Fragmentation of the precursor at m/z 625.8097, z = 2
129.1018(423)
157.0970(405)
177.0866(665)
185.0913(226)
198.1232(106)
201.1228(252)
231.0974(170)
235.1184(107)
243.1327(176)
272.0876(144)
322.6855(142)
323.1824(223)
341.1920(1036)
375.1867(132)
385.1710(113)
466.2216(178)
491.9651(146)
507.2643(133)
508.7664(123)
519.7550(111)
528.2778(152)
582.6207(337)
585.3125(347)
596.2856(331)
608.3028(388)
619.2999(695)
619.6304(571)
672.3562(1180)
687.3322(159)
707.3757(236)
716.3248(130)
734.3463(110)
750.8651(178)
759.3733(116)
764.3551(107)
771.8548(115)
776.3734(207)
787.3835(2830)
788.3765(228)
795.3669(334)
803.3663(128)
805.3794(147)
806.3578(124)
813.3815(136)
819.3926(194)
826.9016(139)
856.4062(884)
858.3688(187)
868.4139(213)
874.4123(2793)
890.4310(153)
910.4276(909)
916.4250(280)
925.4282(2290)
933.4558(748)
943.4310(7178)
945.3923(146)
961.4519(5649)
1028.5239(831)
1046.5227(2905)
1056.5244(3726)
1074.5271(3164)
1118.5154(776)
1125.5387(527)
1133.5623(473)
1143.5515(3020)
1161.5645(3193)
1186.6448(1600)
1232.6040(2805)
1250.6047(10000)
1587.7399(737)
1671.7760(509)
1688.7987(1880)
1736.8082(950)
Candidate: SPRPPHDSSLSA
Confidence: 99%
Calculated monoisotopic mass: 1249.6051 Da
Matched intensity: 68%
Backbone bonds with an ion: 10 of 11
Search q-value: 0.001
From protein: Rotatin (RTTN, Q86VV8)
Protein positions: 1589-1600
Neutral mass: 1249.605 Da
Explained peaks: 157.10 a2; 177.09 y2; 185.09 b2; 201.12 internal-SL; 235.12 internal-PH; 323.18 b3-H2O; 341.19 b3; 375.19 internal-SSLS; 672.36 b6; 716.32 y7; 787.38 b7; 795.37 y8-H2O; 813.38 y8; 856.41 b8-H2O; 874.41 b8; 910.43 y9; 933.46 a9; 943.43 b9-H2O; 961.45 b9; 1056.52 b10-H2O; 1074.53 b10; 1133.56 a11; 1143.55 b11-H2O; 1161.56 b11; 1250.60 parent

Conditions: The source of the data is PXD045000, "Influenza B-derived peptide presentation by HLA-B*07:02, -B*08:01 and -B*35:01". In terms of species, the sample is from Homo sapiens. Experimental condition: strain: C1R.B*07:02; material: B-lymphoblastoid cells; genotype: transfected with HLA-B*07:02; treatment: uninfected; extract: HLA class I peptides immunopurified with W6/32 antibody; fraction: pool 7. Enzyme field: none; sample not digested. The instrument in this experiment was Q Exactive.